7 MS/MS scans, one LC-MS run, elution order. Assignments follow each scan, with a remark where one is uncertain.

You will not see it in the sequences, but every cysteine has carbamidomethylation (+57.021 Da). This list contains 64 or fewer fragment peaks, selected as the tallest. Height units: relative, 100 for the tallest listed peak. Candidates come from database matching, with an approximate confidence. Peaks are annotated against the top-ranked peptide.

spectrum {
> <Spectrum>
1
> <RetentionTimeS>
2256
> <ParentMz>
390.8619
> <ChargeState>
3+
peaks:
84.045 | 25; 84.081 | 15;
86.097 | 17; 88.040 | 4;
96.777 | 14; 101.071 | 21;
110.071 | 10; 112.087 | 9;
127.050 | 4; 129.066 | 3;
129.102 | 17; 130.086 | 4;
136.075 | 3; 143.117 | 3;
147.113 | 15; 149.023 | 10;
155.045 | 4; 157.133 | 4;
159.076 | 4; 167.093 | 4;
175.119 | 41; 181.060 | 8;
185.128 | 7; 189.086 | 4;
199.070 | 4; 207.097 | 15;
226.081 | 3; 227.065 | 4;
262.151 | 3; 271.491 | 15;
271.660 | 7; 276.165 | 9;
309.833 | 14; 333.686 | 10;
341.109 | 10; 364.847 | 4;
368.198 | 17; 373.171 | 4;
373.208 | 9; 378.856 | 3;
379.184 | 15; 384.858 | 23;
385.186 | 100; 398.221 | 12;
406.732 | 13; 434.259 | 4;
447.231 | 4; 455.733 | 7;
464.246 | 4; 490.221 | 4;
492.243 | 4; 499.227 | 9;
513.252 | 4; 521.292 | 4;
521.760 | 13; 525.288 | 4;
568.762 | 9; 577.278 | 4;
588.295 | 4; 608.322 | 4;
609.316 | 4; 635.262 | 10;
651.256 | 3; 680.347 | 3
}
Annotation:
175.119	y1
271.660	y4^2
406.732	y6^2
271.491	y6^3
464.246	y7^2
309.833	y7^3
521.760	y8^2
525.288	y4-NH3
398.221	y6-NH3^2
455.733	y7-NH3^2
226.081	b2-H2O
227.065	b2-NH3
341.109	b3-H2O
490.221	b8-NH3^2
101.071	a1
384.858	prec-H2O^3
385.186	prec-NH3^3
84.045	imm(Q-NH3)
88.040	imm(D)
112.087	imm(R-NH3)
Interpretation: QDDNRPNRR
Conf.: 0.95
Alternatives: n/a
Neutral mass: 1169.564 Da

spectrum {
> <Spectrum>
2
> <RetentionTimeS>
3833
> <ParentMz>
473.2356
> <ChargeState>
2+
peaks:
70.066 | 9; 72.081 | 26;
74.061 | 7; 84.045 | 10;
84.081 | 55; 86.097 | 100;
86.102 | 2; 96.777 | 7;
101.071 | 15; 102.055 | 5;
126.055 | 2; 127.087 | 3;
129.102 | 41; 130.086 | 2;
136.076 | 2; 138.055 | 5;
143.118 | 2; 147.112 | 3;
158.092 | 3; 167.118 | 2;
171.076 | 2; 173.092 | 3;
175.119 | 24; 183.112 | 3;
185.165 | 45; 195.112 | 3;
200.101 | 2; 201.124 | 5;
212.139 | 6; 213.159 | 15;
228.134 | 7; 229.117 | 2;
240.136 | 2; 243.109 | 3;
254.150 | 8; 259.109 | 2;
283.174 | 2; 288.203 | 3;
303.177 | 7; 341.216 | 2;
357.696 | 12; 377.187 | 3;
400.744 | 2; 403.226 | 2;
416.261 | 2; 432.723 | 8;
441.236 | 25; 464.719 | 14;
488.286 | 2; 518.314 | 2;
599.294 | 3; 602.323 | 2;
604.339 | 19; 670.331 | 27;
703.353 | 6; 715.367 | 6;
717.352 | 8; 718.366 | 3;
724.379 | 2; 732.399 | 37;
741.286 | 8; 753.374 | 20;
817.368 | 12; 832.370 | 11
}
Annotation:
175.119	y1
288.203	y2
488.286	y4
602.323	y5
717.352	y6
832.370	y7
229.117	b2
158.092	y1-NH3
201.124	a2
464.719	prec-NH3^2
84.045	imm(E-H2O)
86.097	imm(L/I)
102.055	imm(E)
Interpretation: IDDNAEIR
Conf.: 0.85
Alternatives: anything else, probability 0.15
Neutral mass: 944.457 Da
Probable second peptide in the scan: LVQSTLQR, charge 2, m/z 472.78; its peaks: b2 213.159, y2 303.177, b3 341.216, y3 416.261, y5 604.339, y6 732.399

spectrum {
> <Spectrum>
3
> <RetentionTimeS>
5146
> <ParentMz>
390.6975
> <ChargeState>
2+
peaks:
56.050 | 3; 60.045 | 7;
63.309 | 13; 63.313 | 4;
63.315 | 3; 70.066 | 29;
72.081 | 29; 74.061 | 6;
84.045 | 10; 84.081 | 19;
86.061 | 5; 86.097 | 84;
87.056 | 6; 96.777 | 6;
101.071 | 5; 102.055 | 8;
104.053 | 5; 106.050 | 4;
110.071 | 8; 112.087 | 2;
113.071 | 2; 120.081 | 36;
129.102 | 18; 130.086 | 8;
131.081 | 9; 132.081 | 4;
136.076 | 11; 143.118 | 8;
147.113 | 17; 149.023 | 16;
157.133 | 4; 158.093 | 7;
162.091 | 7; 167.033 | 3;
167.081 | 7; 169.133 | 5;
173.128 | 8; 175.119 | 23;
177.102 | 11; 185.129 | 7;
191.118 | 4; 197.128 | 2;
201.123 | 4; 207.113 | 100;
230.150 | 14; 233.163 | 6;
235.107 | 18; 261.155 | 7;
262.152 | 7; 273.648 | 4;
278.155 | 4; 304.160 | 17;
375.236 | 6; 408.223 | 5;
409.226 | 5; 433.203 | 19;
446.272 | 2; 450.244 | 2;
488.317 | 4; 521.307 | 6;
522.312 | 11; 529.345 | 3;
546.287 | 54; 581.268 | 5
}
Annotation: none made
Interpretation: unknown
Neutral mass: 779.380 Da

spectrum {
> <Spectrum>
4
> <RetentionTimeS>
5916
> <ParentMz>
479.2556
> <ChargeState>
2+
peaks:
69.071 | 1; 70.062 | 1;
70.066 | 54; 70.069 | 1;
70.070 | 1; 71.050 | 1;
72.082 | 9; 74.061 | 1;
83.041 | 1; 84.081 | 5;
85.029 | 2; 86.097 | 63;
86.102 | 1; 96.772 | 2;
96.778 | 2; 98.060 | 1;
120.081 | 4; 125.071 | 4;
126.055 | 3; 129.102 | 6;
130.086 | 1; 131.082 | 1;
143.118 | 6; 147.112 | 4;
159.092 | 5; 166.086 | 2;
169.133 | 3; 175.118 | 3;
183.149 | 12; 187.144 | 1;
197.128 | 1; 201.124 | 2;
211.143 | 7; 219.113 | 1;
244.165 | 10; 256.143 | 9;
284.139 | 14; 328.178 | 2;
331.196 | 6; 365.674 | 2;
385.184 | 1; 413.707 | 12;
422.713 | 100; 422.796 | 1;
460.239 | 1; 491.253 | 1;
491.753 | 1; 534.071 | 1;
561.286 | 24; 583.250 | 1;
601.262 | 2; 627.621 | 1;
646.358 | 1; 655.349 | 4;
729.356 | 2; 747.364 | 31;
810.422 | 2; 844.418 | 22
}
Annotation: none made
Interpretation: not identified
Neutral mass: 956.497 Da

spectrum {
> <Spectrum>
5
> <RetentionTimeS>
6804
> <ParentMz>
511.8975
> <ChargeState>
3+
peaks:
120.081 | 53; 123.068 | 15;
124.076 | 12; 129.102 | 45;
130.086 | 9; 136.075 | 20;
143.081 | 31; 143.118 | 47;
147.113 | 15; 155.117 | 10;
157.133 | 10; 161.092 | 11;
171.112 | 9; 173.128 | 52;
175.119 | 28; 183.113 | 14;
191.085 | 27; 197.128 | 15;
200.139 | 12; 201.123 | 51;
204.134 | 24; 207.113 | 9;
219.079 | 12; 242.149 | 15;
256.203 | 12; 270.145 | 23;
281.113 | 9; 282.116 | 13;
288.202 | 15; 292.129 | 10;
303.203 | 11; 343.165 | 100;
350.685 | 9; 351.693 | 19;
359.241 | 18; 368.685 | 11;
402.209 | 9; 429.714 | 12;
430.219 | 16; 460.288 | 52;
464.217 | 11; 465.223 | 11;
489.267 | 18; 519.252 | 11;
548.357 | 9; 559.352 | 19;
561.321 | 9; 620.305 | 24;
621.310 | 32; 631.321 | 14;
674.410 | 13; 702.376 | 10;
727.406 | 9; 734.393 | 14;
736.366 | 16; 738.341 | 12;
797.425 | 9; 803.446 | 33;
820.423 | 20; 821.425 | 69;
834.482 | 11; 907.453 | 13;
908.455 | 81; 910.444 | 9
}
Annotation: none made
Interpretation: none found
Neutral mass: 1532.671 Da

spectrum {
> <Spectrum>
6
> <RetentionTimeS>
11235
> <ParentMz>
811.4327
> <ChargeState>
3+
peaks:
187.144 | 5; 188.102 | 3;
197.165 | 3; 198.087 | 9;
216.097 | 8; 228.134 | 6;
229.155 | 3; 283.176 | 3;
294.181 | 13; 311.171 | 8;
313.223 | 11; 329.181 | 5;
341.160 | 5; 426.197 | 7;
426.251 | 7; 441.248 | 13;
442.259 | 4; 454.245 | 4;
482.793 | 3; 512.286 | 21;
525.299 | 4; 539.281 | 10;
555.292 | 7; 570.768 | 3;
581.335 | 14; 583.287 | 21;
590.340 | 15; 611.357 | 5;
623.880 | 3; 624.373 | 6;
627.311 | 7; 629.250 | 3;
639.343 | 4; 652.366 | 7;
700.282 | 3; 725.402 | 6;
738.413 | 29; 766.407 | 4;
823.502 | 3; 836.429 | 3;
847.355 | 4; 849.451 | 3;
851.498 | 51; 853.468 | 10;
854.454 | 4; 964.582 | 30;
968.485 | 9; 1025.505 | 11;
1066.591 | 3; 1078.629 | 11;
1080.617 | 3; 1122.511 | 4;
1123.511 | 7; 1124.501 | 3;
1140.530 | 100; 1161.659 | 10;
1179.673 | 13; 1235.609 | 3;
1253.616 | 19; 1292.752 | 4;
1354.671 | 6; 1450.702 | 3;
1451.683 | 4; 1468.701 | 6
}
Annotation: none made
Interpretation: unassigned
Neutral mass: 2431.276 Da

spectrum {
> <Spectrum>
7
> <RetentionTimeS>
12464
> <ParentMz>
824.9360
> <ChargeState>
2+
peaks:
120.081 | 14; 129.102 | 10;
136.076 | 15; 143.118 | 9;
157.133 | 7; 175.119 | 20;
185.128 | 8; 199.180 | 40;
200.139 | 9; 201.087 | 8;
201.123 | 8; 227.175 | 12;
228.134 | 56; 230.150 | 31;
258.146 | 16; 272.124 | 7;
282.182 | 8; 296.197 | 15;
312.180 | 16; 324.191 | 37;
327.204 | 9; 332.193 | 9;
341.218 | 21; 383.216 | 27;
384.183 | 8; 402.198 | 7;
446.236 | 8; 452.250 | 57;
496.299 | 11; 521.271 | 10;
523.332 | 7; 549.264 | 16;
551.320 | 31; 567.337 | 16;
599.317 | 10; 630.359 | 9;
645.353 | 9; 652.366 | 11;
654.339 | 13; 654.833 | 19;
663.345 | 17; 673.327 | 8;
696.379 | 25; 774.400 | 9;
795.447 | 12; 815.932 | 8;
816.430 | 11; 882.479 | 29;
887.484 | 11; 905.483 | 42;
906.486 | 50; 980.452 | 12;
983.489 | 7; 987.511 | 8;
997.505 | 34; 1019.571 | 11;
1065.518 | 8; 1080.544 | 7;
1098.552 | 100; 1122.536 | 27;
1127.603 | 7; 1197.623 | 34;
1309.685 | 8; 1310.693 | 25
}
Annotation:
175.119	y1
312.180	y2
383.216	y3
496.299	y4
567.337	y5
696.379	y6
795.447	y7
882.479	y8
997.505	y9
1098.552	y10
1197.623	y11
599.317	y11^2
663.345	y12^2
324.191	b3
452.250	b4
551.320	b5
652.366	b6
1080.544	y10-H2O
654.339	y12-H2O^2
654.833	y12-NH3^2
1065.518	b10-NH3
296.197	a3
815.932	prec-H2O^2
816.430	prec-NH3^2
157.133	int(AL-CO)
185.128	int(AL)
200.139	int(VQ-CO)
201.087	int(EA)
201.123	int(VT)
228.134	int(VQ)
327.204	int(VQV)
341.218	int(LVQ)
Interpretation: [-17.0265]-QLVQVTDSVEALAHR
Conf.: 0.99
Alternatives: n/a
Neutral mass: 1647.857 Da

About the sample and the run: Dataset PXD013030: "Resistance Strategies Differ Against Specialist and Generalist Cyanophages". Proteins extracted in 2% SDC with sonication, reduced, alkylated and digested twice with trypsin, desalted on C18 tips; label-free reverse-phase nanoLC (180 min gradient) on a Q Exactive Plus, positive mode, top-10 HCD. The sample: organism: Synechococcus; treatment: cyanophage infection. Digestion: trypsin. Dissociation method: HCD.